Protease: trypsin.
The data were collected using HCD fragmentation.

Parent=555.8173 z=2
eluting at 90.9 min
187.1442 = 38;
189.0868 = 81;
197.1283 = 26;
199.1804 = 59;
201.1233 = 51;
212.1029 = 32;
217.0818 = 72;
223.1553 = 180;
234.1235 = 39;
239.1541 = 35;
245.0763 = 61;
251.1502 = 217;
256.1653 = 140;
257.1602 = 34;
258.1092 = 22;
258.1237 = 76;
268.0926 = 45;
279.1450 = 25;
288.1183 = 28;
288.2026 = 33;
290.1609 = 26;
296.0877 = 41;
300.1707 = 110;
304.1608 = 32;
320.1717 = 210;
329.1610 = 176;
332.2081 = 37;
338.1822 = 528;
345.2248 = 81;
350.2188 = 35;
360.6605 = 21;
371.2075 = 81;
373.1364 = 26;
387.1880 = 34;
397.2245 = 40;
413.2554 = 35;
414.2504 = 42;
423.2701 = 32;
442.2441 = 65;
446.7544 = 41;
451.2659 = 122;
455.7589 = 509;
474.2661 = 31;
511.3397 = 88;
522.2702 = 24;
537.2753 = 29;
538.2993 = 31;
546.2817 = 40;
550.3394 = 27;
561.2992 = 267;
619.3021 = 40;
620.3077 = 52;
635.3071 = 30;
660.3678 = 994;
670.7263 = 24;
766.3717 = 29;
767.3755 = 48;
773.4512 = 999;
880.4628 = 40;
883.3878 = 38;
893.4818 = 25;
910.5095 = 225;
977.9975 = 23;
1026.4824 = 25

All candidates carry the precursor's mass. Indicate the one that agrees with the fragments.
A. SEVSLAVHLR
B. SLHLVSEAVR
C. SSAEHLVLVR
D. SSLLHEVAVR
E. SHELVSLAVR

It is B, SLHLVSEAVR.

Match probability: 99%
Ions assigned: 345.2248 is y3, 474.2661 is y4, 561.2992 is y5, 660.3678 is y6, 773.4512 is y7, 910.5095 is y8, 455.7589 is y8^2, 201.1233 is b2, 338.1822 is b3, 451.2659 is b4, 550.3394 is b5, 257.1602 is y2-17, 893.4818 is y8-17, 446.7544 is y8-18^2, 320.1717 is b3-18, 423.2701 is a4, 189.0868 is internal-SE-28, 217.0818 is internal-SE, 223.1553 is internal-LH-28, 251.1502 is internal-LH, 288.1183 is internal-SEA, 350.2188 is internal-HLV, 387.1880 is internal-VSEA